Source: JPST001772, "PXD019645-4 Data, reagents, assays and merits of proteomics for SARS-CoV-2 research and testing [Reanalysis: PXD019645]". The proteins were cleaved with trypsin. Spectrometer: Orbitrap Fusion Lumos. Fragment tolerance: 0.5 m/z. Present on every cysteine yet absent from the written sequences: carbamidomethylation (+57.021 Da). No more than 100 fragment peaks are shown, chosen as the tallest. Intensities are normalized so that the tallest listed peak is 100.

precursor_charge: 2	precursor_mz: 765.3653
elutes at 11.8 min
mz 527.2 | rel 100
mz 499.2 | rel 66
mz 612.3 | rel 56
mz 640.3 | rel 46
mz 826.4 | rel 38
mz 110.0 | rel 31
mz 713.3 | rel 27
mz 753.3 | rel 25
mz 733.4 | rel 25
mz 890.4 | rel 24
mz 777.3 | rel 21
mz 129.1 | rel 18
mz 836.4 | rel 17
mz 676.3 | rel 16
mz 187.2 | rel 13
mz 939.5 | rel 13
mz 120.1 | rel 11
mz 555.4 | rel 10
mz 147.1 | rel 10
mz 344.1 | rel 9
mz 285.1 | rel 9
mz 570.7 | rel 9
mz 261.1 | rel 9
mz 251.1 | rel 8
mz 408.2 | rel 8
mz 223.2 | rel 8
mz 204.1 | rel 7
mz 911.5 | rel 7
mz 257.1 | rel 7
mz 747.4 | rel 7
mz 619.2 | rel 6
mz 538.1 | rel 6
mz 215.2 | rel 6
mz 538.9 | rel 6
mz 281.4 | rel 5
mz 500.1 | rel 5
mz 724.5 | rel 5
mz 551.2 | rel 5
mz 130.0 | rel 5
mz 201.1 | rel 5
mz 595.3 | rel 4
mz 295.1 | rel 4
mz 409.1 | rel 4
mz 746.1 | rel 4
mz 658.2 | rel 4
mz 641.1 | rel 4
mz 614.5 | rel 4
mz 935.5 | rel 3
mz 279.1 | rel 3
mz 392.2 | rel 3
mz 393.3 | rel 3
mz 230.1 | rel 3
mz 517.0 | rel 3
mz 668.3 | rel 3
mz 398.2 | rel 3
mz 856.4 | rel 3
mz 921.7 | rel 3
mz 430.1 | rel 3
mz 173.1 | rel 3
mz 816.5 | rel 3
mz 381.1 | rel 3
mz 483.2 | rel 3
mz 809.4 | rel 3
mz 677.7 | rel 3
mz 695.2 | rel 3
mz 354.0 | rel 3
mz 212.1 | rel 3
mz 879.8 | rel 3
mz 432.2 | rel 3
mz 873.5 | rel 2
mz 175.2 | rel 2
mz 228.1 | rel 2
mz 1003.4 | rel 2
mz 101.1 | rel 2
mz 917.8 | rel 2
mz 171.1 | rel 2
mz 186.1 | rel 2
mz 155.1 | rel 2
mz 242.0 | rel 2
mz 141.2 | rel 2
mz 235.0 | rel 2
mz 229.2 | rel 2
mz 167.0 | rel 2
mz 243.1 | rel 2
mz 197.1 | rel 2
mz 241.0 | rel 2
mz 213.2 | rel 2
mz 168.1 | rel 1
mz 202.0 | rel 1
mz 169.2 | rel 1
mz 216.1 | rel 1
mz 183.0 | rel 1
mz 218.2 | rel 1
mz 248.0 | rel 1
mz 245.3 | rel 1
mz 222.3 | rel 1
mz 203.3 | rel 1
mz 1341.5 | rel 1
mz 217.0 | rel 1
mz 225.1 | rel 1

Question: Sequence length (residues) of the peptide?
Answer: 14 residues in total.

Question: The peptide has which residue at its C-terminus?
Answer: Lysine, K.

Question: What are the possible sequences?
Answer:
* [Gln->pyro-Glu]-QMFHIITGPNM[Oxidation]GGK 0.99

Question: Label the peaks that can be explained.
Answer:
| m/z | ion |
|---|---|
| 110.0 | immonium H |
| 120.1 | immonium F |
| 129.1 | y1-H2O |
| 147.1 | y1 |
| 187.2 | y2-NH3 |
| 204.1 | y2 |
| 215.2 | a2 |
| 225.1 | b2-H2O |
| 261.1 | y3 |
| 408.2 | y4 |
| 499.2 | a4 |
| 527.2 | b4 |
| 570.7 | y11++ |
| 612.3 | a5 |
| 619.2 | y6 |
| 640.3 | b5 |
| 641.1 | b5 13C |
| 676.3 | y7 |
| 753.3 | b6 |
| 777.3 | y8 |
| 826.4 | a7 |
| 836.4 | b7-H2O |
| 873.5 | y9-NH3 |
| 890.4 | y9 |
| 911.5 | b8 |